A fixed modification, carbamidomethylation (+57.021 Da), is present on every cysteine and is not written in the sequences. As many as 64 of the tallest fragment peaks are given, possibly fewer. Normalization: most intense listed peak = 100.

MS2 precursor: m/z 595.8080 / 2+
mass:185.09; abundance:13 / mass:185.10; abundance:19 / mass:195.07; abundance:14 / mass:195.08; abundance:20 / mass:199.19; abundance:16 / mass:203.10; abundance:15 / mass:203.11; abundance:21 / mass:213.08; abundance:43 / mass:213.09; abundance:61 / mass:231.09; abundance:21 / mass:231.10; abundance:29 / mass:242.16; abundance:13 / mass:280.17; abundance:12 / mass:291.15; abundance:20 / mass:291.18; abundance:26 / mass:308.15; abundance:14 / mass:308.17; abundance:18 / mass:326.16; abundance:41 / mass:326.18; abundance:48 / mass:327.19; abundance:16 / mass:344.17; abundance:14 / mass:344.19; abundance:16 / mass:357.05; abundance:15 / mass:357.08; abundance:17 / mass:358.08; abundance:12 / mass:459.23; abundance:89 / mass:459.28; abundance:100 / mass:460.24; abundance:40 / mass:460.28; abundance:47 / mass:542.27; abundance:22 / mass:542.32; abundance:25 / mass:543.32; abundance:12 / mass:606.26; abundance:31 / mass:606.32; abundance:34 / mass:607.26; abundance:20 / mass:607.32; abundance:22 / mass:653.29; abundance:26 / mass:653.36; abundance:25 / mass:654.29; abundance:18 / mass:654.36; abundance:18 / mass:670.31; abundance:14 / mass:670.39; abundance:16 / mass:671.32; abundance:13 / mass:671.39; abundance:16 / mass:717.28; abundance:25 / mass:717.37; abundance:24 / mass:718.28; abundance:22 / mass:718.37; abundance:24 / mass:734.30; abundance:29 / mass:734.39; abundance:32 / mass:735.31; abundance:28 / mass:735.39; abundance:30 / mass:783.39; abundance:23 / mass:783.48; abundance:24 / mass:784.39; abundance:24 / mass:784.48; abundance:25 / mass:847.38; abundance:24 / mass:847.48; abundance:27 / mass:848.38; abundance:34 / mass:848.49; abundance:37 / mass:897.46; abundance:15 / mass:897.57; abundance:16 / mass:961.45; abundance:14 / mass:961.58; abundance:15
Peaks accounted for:
203.11 → a2
213.09 → b2-18
231.10 → b2
291.18 → y3
326.18 → b3-18
344.19 → b3
459.28 → y5
460.24 → y5 13C
606.32 → y6
717.28 → y7-17
734.39 → y7
847.48 → y8
Proposed peptide: ETLLQM[Oxidation]PAGSK
Confidence in the match: almost certain, 99%
Competing matches: none found
Chemical formula: C50H87N13O18S | Calculated mass: 1189.6013 Da | Error: +0.1 ppm | Share of listed intensity explained: 28% | Bonds covered: 6 of 10 | Order not shown by the fragments: E1-T2, P7-A8, G9-K11

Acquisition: Digestion protease: trypsin. The spectra were recorded on Orbitrap Fusion Lumos. MS2 resolution: low (0.5 m/z tolerance).